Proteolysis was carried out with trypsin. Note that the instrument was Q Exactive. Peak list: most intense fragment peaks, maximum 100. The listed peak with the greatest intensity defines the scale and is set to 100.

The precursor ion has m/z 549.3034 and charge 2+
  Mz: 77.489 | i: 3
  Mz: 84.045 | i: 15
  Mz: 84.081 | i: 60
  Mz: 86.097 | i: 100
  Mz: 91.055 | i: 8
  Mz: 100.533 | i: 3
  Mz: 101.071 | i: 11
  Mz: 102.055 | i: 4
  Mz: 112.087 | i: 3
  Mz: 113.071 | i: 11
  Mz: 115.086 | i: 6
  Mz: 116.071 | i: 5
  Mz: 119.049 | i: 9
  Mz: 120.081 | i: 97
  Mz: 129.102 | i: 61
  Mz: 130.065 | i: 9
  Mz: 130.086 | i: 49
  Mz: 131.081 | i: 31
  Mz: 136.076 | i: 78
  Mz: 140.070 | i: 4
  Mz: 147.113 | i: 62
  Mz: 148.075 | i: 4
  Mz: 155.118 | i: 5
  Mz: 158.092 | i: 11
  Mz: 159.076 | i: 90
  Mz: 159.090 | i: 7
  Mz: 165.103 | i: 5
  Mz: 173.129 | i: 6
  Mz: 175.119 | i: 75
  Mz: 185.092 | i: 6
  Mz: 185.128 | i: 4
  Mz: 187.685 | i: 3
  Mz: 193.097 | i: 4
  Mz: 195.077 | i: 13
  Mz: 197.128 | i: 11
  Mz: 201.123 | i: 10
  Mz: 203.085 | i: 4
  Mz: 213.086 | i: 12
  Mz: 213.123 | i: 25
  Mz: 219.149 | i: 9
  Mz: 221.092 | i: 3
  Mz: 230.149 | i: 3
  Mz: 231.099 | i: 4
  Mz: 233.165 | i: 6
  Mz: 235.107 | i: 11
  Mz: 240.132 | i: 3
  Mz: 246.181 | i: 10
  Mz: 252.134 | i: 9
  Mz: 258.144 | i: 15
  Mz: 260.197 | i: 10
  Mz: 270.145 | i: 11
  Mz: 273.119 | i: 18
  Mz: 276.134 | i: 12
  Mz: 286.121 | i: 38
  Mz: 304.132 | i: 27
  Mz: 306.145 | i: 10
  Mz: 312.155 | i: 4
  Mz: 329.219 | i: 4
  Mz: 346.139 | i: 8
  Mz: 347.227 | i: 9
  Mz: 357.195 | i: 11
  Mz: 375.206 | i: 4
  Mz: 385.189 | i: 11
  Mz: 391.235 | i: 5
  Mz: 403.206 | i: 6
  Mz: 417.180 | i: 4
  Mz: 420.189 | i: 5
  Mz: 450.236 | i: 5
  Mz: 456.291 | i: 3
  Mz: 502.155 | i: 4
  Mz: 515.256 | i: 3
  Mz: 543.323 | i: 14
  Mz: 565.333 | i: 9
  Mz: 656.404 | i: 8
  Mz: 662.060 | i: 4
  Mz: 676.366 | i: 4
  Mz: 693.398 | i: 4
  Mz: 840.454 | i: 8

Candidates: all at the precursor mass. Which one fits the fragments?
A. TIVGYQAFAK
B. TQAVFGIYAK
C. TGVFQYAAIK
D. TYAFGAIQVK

The peptide is TGVFQYAAIK (C).

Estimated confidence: 99%
Annotation: {"imm(L/I)": 86.097, "imm(F)": 120.081, "b2": 159.076, "imm(Y)": 136.076, "y1": 147.113, "y1-H2O": 129.102, "imm(K-NH3)": 84.081, "y1-NH3": 130.086, "a2": 131.081, "imm(Q-NH3)": 84.045, "b3": 258.144, "int. FQ": 276.134, "int. YA": 235.107, "imm(Q)": 101.071, "int. YAA": 306.145, "y2": 260.197, "y5": 565.333, "y7": 840.454, "y6-NH3": 676.366, "y6": 693.398, "int. AI": 185.128, "a3": 230.149, "b3-H2O": 240.132, "b5-H2O": 515.256}